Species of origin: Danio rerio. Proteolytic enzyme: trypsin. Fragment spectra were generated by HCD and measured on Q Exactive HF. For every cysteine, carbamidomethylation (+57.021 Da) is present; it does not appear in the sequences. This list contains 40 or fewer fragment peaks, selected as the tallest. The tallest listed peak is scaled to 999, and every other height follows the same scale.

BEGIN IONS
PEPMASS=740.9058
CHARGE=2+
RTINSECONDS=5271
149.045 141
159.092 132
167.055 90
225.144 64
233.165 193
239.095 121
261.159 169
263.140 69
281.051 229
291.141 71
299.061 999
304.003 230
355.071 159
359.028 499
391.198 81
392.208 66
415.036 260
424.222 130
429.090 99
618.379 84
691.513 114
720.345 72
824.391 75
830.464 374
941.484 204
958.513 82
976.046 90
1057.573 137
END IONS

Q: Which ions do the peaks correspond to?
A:
mz,ion
392.208,y(4)
618.379,y(6) +LL
830.464,y(8) +PD
958.513,y(9) +Q
1057.573,y(10) +V
261.159,b(2) +LF
424.222,b(3) +Y
941.484,y(9)-NH3
233.165,a(2)
391.198,int(YVQ)

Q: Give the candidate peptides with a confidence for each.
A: LFYVQPDLLSGTK - high, 99%